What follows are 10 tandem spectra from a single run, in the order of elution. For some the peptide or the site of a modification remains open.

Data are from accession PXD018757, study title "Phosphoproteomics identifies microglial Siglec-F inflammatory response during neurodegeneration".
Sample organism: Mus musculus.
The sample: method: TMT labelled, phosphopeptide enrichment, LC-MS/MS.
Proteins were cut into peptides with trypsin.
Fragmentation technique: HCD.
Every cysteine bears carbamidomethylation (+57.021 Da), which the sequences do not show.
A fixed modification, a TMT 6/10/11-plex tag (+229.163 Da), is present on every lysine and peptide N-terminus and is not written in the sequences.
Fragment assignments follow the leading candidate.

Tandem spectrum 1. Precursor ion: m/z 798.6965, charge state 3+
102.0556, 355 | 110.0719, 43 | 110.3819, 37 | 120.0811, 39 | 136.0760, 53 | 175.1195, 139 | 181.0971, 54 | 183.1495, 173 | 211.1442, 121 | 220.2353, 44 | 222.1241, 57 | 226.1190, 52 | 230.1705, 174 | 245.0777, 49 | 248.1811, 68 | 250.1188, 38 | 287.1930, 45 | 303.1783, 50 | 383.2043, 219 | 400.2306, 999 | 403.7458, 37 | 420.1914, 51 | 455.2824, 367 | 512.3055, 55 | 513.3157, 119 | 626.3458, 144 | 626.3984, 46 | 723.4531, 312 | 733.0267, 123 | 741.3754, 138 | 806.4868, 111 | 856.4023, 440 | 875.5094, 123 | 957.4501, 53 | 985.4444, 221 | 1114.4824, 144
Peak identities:
| m/z | ion |
|---|---|
| 400.23 | y(4)+ |
| 856.40 | b(7)+ |
| 455.28 | b(3)+ |
| 102.06 | imm E |
| 723.45 | y(7)+ |
| 985.44 | b(8)+ |
| 383.20 | y(4)-NH3+ |
| 230.17 | intact tag |
| 183.15 | int PL-CO |
| 1114.48 | b(9)+ |
| 626.35 | b(5)+ |
| 175.12 | y(1)+ |
| 741.38 | b(6)+ |
| 211.14 | int PL |
| 513.32 | y(5)+ |
| 806.49 | y(8)-H3PO4+ |
| 512.31 | b(4)+ |
| 957.45 | a(8)+ |
| 226.12 | int PAG |
| 303.18 | y(3)+ |
| 245.08 | int DE |
| 626.40 | y(6)+ |
| 287.19 | b(1)+ |
| 403.75 | y(8)-H3PO4++ |
Best hit: GPAGNDDEESSDST[+79.9663]PLLPGAR
Estimated probability: 85%
Could also be: GPAGNDDEESSDS[+79.9663]TPLLPGAR (5%)

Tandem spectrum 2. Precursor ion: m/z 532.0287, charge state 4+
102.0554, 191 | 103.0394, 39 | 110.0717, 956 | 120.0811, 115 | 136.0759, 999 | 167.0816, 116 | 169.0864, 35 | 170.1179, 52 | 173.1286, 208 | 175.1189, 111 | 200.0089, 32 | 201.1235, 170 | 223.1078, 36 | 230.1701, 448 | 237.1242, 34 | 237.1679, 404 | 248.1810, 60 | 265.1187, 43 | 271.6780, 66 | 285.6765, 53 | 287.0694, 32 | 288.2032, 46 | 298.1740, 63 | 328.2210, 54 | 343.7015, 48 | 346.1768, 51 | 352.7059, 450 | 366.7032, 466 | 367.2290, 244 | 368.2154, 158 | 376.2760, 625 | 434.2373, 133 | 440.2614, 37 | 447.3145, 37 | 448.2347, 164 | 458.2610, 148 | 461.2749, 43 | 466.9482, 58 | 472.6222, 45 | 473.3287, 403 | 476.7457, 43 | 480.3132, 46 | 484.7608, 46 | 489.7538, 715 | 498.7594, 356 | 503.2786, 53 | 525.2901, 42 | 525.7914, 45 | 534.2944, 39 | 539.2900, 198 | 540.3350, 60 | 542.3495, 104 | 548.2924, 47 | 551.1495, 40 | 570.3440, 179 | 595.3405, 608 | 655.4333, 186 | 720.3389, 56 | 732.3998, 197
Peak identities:
| m/z | ion |
|---|---|
| 136.08 | imm Y |
| 110.07 | imm H |
| 489.75 | b(6)-H2O++ |
| 376.28 | y(1)+ |
| 595.34 | b(3)+ |
| 366.70 | b(4)++ |
| 230.17 | intact tag |
| 237.17 | y(2)++ |
| 473.33 | y(2)+ |
| 498.76 | b(6)++ |
| 367.23 | b(1)+ |
| 173.13 | int TV-CO |
| 539.29 | b(7)-H2O++ |
| 732.40 | b(4)+ |
| 655.43 | y(4)-H3PO4+ |
| 201.12 | int TV |
| 448.23 | b(5)++ |
| 542.35 | y(3)-H3PO4+ |
| 271.68 | y(3)-H3PO4++ |
| 298.17 | b(3)++ |
| 328.22 | y(4)-H3PO4++ |
| 548.29 | b(7)++ |
| 480.31 | b(2)+ |
| 265.12 | int YT |
| 237.12 | int YT-CO |
Best hit: HLDHYTVYNLS[+79.9663]PK
Estimated probability: 99%

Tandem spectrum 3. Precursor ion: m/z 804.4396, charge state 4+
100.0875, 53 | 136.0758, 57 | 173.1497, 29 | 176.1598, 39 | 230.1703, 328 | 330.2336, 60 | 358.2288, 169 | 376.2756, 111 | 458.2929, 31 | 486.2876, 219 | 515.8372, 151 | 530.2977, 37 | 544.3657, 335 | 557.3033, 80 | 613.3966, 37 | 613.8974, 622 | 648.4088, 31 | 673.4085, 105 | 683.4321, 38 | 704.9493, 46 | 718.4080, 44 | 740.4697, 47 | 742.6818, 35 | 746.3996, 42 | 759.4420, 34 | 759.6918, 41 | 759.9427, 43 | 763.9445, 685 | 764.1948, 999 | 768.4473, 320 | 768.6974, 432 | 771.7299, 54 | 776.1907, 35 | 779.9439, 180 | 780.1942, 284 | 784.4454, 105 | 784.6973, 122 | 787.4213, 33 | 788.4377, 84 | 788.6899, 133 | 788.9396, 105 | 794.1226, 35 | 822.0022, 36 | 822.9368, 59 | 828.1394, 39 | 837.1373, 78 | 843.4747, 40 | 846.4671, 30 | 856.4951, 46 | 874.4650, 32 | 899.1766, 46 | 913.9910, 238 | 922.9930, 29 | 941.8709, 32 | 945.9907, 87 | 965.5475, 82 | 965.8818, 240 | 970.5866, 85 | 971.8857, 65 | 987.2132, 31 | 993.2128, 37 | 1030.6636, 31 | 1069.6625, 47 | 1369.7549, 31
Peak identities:
| m/z | ion |
|---|---|
| 613.90 | y(7)++ |
| 544.37 | y(3)+ |
| 230.17 | intact tag |
| 780.19 | prec-H3PO4++++ iso1 |
| 486.29 | b(2)+ |
| 779.94 | prec-H3PO4++++ |
| 358.23 | b(1)+ |
| 515.84 | y(5)++ |
| 788.69 | prec-CH4SO++++ iso1 |
| 376.28 | y(1)+ |
| 788.94 | prec-CH4SO++++ iso2 |
| 673.41 | y(4)+ |
| 945.99 | b(14)-H3PO4++ |
| 970.59 | y(14)-H3PO4++ |
| 788.44 | prec-CH4SO++++ |
| 330.23 | a(1)+ |
| 136.08 | imm Y |
| 740.47 | y(10)-H3PO4++ |
| 704.95 | y(9)-H3PO4++ |
| 718.41 | a(4)+ |
| 746.40 | b(4)+ |
| 683.43 | int PVKE |
| 822.00 | y(11)-H3PO4++ |
| 874.47 | b(5)+ |
| 458.29 | a(2)+ |
| 648.41 | y(8)-H3PO4++ |
| 1030.66 | y(5)+ |
| 846.47 | a(5)+ |
Best hit: QQPYQM[+15.9949]RPSLYALS[+79.9663]PVKEPAK
Estimated probability: 99%

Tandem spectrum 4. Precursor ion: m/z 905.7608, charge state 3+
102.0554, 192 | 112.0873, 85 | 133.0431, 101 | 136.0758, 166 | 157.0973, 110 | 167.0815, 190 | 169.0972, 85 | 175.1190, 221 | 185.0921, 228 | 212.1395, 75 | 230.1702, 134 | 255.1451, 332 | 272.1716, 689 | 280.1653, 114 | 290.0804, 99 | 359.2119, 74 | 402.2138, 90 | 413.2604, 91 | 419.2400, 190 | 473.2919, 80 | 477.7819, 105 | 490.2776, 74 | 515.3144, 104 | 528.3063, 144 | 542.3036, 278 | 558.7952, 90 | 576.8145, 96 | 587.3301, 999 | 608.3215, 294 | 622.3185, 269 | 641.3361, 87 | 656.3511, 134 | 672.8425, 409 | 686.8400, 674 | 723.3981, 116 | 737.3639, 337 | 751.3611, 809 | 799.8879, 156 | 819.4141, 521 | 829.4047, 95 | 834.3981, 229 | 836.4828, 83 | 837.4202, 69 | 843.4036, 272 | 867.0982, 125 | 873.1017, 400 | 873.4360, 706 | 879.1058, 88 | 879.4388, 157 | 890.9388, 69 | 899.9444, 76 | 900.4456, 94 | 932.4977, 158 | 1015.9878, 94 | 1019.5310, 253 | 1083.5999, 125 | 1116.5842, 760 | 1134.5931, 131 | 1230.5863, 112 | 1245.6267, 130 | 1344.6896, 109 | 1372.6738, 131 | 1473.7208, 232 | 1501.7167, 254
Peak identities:
| m/z | ion |
|---|---|
| 587.33 | y(5)+ |
| 751.36 | b(10)++ |
| 1116.58 | y(10)-H3PO4+ |
| 873.44 | prec-H3PO4+++ iso1 |
| 272.17 | y(2)+ |
| 686.84 | b(9)++ |
| 819.41 | y(7)-H3PO4+ |
| 873.10 | prec-H3PO4+++ |
| 255.15 | y(2)-NH3+ |
| 542.30 | b(7)++ |
| 843.40 | b(12)++ |
| 622.32 | b(8)++ |
| 1501.72 | b(10)+ |
| 1019.53 | y(9)-H3PO4+ |
| 1473.72 | a(10)+ |
| 834.40 | b(12)-H2O++ |
| 185.09 | int PS |
| 175.12 | y(1)+ |
| 102.06 | imm E |
| 419.24 | y(3)+ |
| 167.08 | int PS-H2O |
| 136.08 | imm Y |
| 932.50 | y(8)-H3PO4+ |
| 799.89 | b(11)++ |
| 656.35 | y(6)-H3PO4+ |
| 230.17 | intact tag |
| 1372.67 | b(9)+ |
| 1245.63 | y(11)-H3PO4+ |
| 1083.60 | b(7)+ |
| 723.40 | b(4)-NH3+ |
| 157.10 | int PS-CO |
| 477.78 | b(6)++ |
| 515.31 | b(2)+ |
| 133.04 | imm C(cam) |
| 290.08 | int EC |
| 1015.99 | b(15)-H3PO4++ |
| 900.45 | b(13)++ iso1 |
| 402.21 | y(3)-NH3+ |
| 558.80 | y(10)-H3PO4++ |
| 169.10 | int PA |
| 112.09 | imm R-NH3 |
| 836.48 | b(5)-NH3+ |
| 899.94 | b(13)++ |
| 359.21 | b(1)+ |
| 490.28 | y(4)+ |
| 890.94 | b(13)-H2O++ |
Best hit: ERPQLTECEEPSIYS[+79.9663]PAFPR
Estimated probability: 99%

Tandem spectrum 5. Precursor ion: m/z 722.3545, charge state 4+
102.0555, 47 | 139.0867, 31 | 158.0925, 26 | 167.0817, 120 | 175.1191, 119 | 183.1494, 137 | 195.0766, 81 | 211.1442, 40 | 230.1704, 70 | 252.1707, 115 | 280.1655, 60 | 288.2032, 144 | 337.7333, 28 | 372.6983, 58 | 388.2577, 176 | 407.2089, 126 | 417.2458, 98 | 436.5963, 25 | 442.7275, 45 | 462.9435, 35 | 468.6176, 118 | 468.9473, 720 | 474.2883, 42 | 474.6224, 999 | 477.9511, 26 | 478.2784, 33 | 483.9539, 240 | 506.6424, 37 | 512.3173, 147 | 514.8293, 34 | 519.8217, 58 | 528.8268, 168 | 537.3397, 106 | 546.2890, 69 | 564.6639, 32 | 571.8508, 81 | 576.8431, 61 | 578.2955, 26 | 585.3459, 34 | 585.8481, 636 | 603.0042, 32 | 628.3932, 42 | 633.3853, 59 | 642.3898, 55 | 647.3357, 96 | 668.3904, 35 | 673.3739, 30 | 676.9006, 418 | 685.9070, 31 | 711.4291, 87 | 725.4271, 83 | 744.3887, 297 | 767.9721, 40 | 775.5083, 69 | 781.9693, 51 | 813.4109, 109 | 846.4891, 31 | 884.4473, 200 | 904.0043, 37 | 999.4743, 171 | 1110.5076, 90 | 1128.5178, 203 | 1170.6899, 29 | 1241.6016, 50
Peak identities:
| m/z | ion |
|---|---|
| 585.85 | b(7)++ |
| 676.90 | b(9)-H3PO4++ |
| 744.39 | y(6)+ |
| 1128.52 | y(10)-H3PO4+ |
| 884.45 | y(8)-H3PO4+ |
| 388.26 | b(3)++ |
| 999.47 | y(9)-H3PO4+ |
| 528.83 | b(6)++ |
| 288.20 | y(2)+ |
| 183.15 | int PI-CO |
| 407.21 | y(7)-H3PO4++ |
| 175.12 | y(1)+ |
| 813.41 | y(7)-H3PO4+ |
| 417.25 | y(3)+ |
| 647.34 | y(5)+ |
| 725.43 | b(10)-H3PO4++ |
| 230.17 | intact tag |
| 775.51 | b(3)+ |
| 546.29 | y(4)+ |
| 576.84 | b(7)-H2O++ |
| 633.39 | b(8)-H2O++ |
| 372.70 | y(6)++ |
| 519.82 | b(6)-H2O++ |
| 642.39 | b(8)++ |
| 781.97 | b(11)-H3PO4++ |
| 1241.60 | y(11)-H3PO4+ |
| 102.06 | imm E |
| 442.73 | y(8)-H3PO4++ |
| 211.14 | int PI |
| 904.00 | b(13)-H3PO4++ |
| 846.49 | b(12)-H3PO4++ |
| 1170.69 | b(7)+ |
| 337.73 | b(2)++ |
| 158.09 | y(1)-NH3+ |
Best hit: SKTPPSNLS[+79.9663]PIEDAS[+79.9663]PTEELR
Estimated probability: 95%

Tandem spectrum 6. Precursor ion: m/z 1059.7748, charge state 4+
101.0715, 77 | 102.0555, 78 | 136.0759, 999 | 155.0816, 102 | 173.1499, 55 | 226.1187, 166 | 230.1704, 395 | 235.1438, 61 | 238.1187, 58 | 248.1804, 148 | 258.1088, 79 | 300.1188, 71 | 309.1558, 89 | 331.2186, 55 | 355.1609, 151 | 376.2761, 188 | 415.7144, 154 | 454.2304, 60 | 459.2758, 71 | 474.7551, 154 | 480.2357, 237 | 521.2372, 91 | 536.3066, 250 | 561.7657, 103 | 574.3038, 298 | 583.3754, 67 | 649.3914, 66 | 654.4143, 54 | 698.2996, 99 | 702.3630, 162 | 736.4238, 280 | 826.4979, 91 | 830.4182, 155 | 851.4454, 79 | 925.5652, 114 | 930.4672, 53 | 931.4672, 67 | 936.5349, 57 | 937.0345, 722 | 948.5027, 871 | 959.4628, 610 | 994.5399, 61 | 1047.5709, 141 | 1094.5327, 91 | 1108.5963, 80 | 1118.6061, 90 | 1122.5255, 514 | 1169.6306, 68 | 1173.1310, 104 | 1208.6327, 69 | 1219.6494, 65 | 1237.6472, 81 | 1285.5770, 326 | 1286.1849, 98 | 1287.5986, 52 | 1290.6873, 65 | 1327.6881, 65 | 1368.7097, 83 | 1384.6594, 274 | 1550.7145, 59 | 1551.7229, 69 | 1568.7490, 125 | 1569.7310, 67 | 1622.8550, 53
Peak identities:
| m/z | ion |
|---|---|
| 136.08 | imm Y |
| 948.50 | y(6)+ |
| 937.03 | y(13)++ |
| 959.46 | b(6)+ |
| 1122.53 | b(7)+ |
| 230.17 | intact tag |
| 1285.58 | b(8)+ |
| 574.30 | b(3)+ |
| 736.42 | y(4)+ |
| 1384.66 | b(9)+ |
| 536.31 | y(2)+ |
| 376.28 | y(1)+ |
| 226.12 | int PQ |
| 702.36 | b(4)+ |
| 830.42 | b(5)+ |
| 474.76 | y(6)++ |
| 355.16 | int PGAE |
| 1047.57 | y(7)+ |
| 1568.75 | b(11)-H3PO4+ |
| 1173.13 | y(17)++ |
| 155.08 | int PG |
| 826.50 | int PQKATA |
| 1094.53 | a(7)+ |
| 1118.61 | y(8)+ |
| 1108.60 | y(16)++ |
| 851.45 | y(5)+ |
| 258.11 | int QE |
| 102.06 | imm E |
| 101.07 | imm Q |
| 300.12 | int PDS |
| 459.28 | b(2)+ |
| 1208.63 | y(18)++ |
| 931.47 | y(6)-NH3+ |
| 583.38 | int PQK |
| 649.39 | y(3)+ |
| 1219.65 | y(9)+ |
| 1290.69 | y(10)+ |
| 994.54 | y(14)++ |
| 454.23 | int PGAEV |
| 331.22 | b(1)+ |
| 654.41 | int PQKA |
Best hit: TQDQQEYYVTT[+79.9663]PGAEVEDPQKATAVPDSLCK
Estimated probability: 80%
Could also be: TQDQQEYYVT[+79.9663]TPGAEVEDPQKATAVPDSLCK (20%)

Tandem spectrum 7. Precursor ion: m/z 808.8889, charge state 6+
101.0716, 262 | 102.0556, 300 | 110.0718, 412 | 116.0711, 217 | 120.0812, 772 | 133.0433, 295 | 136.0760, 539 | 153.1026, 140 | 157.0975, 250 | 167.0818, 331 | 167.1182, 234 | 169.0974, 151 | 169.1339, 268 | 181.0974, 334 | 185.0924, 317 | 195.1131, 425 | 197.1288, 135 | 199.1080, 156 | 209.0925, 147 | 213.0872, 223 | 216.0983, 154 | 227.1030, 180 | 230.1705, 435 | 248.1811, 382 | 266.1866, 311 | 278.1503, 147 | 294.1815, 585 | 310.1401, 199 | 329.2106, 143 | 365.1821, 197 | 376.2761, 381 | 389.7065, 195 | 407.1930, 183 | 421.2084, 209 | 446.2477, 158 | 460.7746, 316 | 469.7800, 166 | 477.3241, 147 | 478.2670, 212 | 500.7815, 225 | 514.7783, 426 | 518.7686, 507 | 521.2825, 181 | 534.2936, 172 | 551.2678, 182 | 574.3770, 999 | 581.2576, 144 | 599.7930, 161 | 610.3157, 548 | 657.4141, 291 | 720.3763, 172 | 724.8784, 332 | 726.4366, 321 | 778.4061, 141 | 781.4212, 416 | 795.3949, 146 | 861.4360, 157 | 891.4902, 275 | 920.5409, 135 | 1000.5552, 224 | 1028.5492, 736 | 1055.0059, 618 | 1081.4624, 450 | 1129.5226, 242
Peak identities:
| m/z | ion |
|---|---|
| 574.38 | y(3)+ |
| 120.08 | imm F |
| 1028.55 | b(8)+ |
| 1055.01 | b(18)++ |
| 294.18 | int PPV |
| 610.32 | b(4)+ |
| 136.08 | imm Y |
| 518.77 | y(7)++ |
| 230.17 | intact tag |
| 514.78 | b(8)++ |
| 195.11 | int PP |
| 781.42 | b(13)++ |
| 110.07 | imm H |
| 376.28 | y(1)+ |
| 181.10 | int TP-H2O |
| 724.88 | b(12)++ |
| 167.08 | int PS-H2O |
| 185.09 | int PS |
| 102.06 | imm E |
| 133.04 | imm C(cam) |
| 657.41 | y(4)-H3PO4+ |
| 891.49 | b(7)+ |
| 169.13 | int PV-CO |
| 101.07 | imm Q |
| 157.10 | int PS-CO |
| 167.12 | int PP-CO |
| 1000.56 | a(8)+ |
| 213.09 | int DP |
| 421.21 | int PPPE |
| 310.14 | int DPP |
| 389.71 | b(6)++ |
| 407.19 | int PPPD |
| 521.28 | b(13)+++ |
| 227.10 | int PE |
| 534.29 | int PPPEL |
| 469.78 | y(7)-H3PO4++ |
| 446.25 | b(7)++ |
| 861.44 | b(14)++ |
| 199.11 | int TP |
| 216.10 | int SQ |
| 169.10 | int PA |
| 477.32 | y(2)+ |
| 209.09 | int PE-H2O |
| 329.21 | y(4)-H3PO4++ |
| 778.41 | b(6)+ |
| 197.13 | int PV |
Best hit: EGGHPALHPPPELCSQGDPPVPS[+79.9663]PPPDLESYFTPPST[+79.9663]PTK
Estimated probability: 45%
Could also be: EGGHPALHPPPELCSQGDPPVPSPPPDLESYFT[+79.9663]PPST[+79.9663]PTK (25%); EGGHPALHPPPELCSQGDPPVPSPPPDLES[+79.9663]YFTPPST[+79.9663]PTK (10%); EGGHPALHPPPELCSQGDPPVPSPPPDLESY[+79.9663]FTPPST[+79.9663]PTK (10%)

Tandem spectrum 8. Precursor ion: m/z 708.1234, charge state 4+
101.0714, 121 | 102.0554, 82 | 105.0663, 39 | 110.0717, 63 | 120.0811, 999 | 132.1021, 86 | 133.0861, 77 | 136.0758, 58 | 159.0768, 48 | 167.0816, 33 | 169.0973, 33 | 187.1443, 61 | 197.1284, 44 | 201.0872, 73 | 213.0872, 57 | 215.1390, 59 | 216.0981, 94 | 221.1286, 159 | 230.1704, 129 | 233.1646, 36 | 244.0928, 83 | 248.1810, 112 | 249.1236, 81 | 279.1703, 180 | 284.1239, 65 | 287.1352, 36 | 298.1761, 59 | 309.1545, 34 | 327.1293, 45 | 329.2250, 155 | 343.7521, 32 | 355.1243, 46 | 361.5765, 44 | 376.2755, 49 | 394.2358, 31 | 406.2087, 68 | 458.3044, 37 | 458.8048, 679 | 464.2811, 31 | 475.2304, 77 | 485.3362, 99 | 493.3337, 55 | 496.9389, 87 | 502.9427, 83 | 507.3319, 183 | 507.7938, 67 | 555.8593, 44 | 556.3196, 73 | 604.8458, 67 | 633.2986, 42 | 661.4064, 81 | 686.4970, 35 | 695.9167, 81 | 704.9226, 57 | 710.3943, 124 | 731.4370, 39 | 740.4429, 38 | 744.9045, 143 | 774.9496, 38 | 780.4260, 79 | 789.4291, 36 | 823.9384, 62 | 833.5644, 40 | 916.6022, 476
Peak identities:
| m/z | ion |
|---|---|
| 120.08 | imm F |
| 458.80 | b(4)-H3PO4++ |
| 916.60 | b(4)-H3PO4+ |
| 507.33 | b(5)-H3PO4++ |
| 279.17 | y(2)+ |
| 221.13 | int TF-CO |
| 744.90 | b(9)-H2O++ |
| 230.17 | intact tag |
| 710.39 | b(8)++ |
| 101.07 | imm Q |
| 216.10 | int SQ |
| 132.10 | y(1)+ |
| 244.09 | int AGD |
| 102.06 | imm E |
| 661.41 | b(8)-H3PO4++ |
| 249.12 | int TF |
| 780.43 | b(10)-H2O++ |
| 201.09 | int AE |
| 556.32 | b(5)++ |
| 406.21 | int PPPN |
| 604.85 | b(6)++ |
| 507.79 | b(4)++ |
| 823.94 | b(11)-H2O++ |
| 187.14 | int TL-CO |
| 215.14 | int TL |
| 704.92 | b(9)-H3PO4++ |
| 159.08 | int SA |
| 197.13 | int TL-H2O |
| 555.86 | b(6)-H3PO4++ |
| 833.56 | b(3)+ |
| 740.44 | b(10)-H3PO4++ |
| 789.43 | b(10)++ |
| 287.14 | int ASQ |
| 686.50 | b(2)+ |
| 309.15 | int PPN |
| 343.75 | b(2)++ |
Best hit: KVFT[+79.9663]PPPNSASQAGDAETLTFI
Estimated probability: 90%

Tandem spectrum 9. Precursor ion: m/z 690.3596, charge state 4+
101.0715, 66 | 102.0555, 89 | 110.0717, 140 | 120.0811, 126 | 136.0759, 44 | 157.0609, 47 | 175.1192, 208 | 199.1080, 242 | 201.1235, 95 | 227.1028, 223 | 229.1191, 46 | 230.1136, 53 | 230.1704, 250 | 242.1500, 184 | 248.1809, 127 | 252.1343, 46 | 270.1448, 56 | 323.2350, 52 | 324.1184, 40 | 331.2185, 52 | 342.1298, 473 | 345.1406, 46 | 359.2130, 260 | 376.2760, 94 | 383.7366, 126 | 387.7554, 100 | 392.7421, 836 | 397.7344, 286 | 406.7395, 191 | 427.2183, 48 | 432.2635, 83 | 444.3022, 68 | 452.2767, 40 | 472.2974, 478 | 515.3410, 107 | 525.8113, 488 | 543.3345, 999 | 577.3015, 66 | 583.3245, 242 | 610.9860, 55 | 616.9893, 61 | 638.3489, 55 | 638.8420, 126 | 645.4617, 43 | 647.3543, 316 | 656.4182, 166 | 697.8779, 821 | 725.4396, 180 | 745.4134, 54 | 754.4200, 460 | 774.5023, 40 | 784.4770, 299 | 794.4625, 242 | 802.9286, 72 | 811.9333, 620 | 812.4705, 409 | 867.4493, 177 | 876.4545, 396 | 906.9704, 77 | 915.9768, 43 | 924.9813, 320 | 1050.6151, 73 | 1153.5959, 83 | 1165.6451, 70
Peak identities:
| m/z | ion |
|---|---|
| 543.33 | b(3)+ |
| 697.88 | y(9)++ |
| 811.93 | y(11)++ |
| 525.81 | y(6)++ |
| 472.30 | b(2)+ |
| 342.13 | int PED |
| 754.42 | y(10)++ |
| 812.47 | b(6)-H3PO4+ |
| 876.45 | y(12)++ |
| 924.98 | y(13)++ |
| 647.35 | y(8)++ |
| 359.21 | b(1)+ |
| 230.17 | intact tag |
| 583.32 | y(7)++ |
| 199.11 | int PE-CO |
| 227.10 | int PE |
| 175.12 | y(1)+ |
| 725.44 | b(5)-H2O+ |
| 867.45 | y(12)-H2O++ |
| 656.42 | b(4)+ |
| 120.08 | imm F |
| 638.84 | y(8)-NH3++ |
| 515.34 | a(3)+ |
| 387.76 | y(4)++ |
| 201.12 | int LS |
| 102.06 | imm E |
| 1153.60 | b(9)-H3PO4+ |
| 1050.62 | y(6)+ |
| 802.93 | y(11)-H2O++ |
| 1165.65 | y(7)+ |
| 444.30 | a(2)+ |
| 101.07 | imm Q |
| 616.99 | y(13)+++ |
| 638.35 | y(8)-H2O++ |
| 745.41 | y(10)-H2O++ |
| 230.11 | int TQ |
| 323.24 | y(3)++ |
| 331.22 | a(1)+ |
| 345.14 | int TQD |
| 229.12 | int DL |
| 915.98 | y(13)-H2O++ |
| 645.46 | y(3)+ |
| 324.12 | int PED-H2O |
| 452.28 | y(5)++ |
| 774.50 | y(4)+ |
Best hit: ELALSS[+79.9663]PEDLTQDFEELKR
Estimated probability: 55%
Could also be: ELALS[+79.9663]SPEDLTQDFEELKR (45%)

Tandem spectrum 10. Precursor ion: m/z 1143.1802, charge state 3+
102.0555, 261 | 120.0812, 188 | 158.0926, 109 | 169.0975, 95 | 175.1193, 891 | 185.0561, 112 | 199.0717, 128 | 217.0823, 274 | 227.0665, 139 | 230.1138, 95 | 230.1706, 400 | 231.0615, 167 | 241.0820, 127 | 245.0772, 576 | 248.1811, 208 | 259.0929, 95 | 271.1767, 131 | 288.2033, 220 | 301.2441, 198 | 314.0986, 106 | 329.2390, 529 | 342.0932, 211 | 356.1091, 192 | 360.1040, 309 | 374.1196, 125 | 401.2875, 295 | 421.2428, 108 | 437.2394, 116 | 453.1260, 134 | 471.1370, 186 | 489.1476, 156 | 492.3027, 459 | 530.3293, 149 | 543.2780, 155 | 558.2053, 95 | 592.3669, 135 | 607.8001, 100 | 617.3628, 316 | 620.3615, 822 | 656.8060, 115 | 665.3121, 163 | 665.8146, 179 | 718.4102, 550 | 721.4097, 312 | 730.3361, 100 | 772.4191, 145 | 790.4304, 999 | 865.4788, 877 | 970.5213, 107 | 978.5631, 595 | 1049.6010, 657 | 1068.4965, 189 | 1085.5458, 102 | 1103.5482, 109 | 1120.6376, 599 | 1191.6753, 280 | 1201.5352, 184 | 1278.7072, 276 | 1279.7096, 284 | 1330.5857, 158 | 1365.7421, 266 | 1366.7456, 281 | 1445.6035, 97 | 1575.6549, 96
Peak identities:
| m/z | ion |
|---|---|
| 790.43 | b(5)-H3PO4+ |
| 175.12 | y(1)+ |
| 865.48 | y(7)+ |
| 620.36 | b(3)+ |
| 1049.60 | y(9)+ |
| 1120.64 | y(10)+ |
| 978.56 | y(8)+ |
| 245.08 | int DE |
| 718.41 | y(6)+ |
| 329.24 | b(1)+ |
| 492.30 | b(2)+ |
| 230.17 | intact tag |
| 617.36 | y(5)+ |
| 721.41 | b(4)+ |
| 360.10 | int DED |
| 401.29 | y(3)+ |
| 1279.71 | y(12)+ iso1 |
| 1366.75 | y(13)+ iso1 |
| 1191.68 | y(11)+ |
| 1278.71 | y(12)+ |
| 217.08 | int TD |
| 1365.74 | y(13)+ |
| 102.06 | imm E |
| 288.20 | y(2)+ |
| 342.09 | int DED-H2O |
| 301.24 | a(1)+ |
| 356.11 | int EDE-H2O |
| 1068.50 | b(7)-H2O+ |
| 120.08 | imm F |
| 1201.54 | b(8)+ |
| 231.06 | int DD |
| 1330.59 | b(9)+ |
| 489.15 | int DEDE |
| 530.33 | y(4)+ |
| 227.07 | int DE-H2O |
| 592.37 | a(3)+ |
| 271.18 | y(2)-NH3+ |
| 199.07 | int TD-H2O |
| 241.08 | int EE-H2O |
| 374.12 | int EDE |
| 158.09 | y(1)-NH3+ |
| 1445.60 | b(10)+ |
| 558.21 | int PTDED |
| 259.09 | int EE |
| 230.11 | int QT |
Best hit: VYQTS[+79.9663]PTDEDEEDDESSAAALFTSELLR
Estimated probability: 98%